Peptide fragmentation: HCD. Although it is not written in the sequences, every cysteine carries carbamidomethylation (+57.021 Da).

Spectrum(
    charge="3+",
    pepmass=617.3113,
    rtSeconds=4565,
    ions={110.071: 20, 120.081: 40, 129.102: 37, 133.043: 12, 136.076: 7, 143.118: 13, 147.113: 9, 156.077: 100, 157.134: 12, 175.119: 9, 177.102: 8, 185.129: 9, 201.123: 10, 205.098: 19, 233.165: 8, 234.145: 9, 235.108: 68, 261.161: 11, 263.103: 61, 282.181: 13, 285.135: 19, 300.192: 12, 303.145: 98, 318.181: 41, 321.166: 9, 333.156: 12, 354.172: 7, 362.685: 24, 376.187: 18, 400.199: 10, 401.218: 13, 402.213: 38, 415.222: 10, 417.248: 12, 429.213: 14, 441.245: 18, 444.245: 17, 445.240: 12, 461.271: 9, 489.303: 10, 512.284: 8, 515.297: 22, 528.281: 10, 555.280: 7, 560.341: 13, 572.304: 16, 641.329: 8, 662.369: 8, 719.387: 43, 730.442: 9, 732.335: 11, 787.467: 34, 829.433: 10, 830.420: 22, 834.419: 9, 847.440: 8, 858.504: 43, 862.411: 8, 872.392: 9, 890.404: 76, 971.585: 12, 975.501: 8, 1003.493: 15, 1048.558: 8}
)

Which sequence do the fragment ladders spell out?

With m/z 617.3113 and charge 3+, the precursor has a neutral mass of 1848.912 Da.

y ions read from the C-terminal end; the starting point is water plus a proton (19.018):
y1 156.077: +137.059 = H
y2 303.145: +147.068 = F
y3 402.213: +99.068 = V
y4 515.297: +113.084 = L/I
y5 662.369: +147.072 = F
y6 719.387: +57.018 = G
y7 847.440: +128.053 = Q
Last y -> MH+ (whole peptide): 1002.48 = a gap, not read here

The b series goes from the N-terminus, and its starting value is a proton (1.007):
b(n) 444.245: +443.238 = a gap, not read here
b(n) 572.304: +128.059 = Q
b(n) 732.335: +160.031 = C(+57.02)
b(n) 890.404: +158.069 = maybe A + S, or G + T; order not shown
b(n) 1003.493: +113.089 = L/I

These steps get as far as {443.238}QC{158.069}LQGFLVFH, leaving the gaps open. L = Leu or Ile.

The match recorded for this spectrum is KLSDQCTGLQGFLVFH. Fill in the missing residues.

The gap of 443.238 is KLSD, calculated 443.238.
The gap of 158.069 is TG, calculated 158.069.
Total: 1848.919 Da calculated, 1848.912 Da from the precursor.

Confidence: 99%
Peaks accounted for: 110.07 immonium H, 120.08 immonium F, 133.04 immonium C(cam), 156.08 y1, 177.10 int. GF-CO, 201.12 int. LS, 205.10 int. GF, 233.17 int. FL-CO, 261.16 int. FL, 285.14 y2-H2O, 303.15 y2, 318.18 int. GFL, 333.16 int. QGF, 402.21 y3, 417.25 int. GFLV, 444.25 b4, 515.30 y4, 555.28 b5-NH3, 572.30 b5, 662.37 y5, 719.39 y6, 732.34 b6, 830.42 y7-NH3, 847.44 y7, 862.41 a8, 872.39 b8-H2O, 890.40 b8, 1003.49 b9